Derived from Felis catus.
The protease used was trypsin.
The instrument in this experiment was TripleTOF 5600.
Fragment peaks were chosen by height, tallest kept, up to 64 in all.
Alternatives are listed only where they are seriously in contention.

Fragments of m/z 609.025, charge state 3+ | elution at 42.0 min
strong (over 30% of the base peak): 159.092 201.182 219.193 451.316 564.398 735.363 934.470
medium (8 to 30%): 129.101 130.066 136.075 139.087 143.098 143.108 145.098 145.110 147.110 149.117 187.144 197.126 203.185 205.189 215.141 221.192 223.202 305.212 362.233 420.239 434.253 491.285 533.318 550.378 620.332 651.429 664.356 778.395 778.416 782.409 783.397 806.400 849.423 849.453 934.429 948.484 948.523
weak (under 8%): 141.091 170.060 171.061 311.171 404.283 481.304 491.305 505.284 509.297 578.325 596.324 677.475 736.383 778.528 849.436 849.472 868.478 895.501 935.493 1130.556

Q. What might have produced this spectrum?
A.
- [iTRAQ8plex]-WEDAQITLLK[iTRAQ8plex]: 0.99

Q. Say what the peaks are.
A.
ion	m/z
imm. W	159.092
tag ion	305.212
y1+	451.316
b1+	491.285
y2+	564.398
b2+	620.332
y3+	677.475
b3+	735.363
a4+	778.395
y4+	778.528
b4+	806.400
b5+	934.470
b7-H2O+	1130.556

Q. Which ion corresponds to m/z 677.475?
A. m/z 677.475 is identified as y3+, representing the last 3 residues (LLK), charge 1+.

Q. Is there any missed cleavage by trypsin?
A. The peptide contains none.

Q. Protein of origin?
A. Sorting nexin-2 (SNX2, A0ABI7YB64), residues 461 to 470.

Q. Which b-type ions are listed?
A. b1, b2, b3, b4 and b5.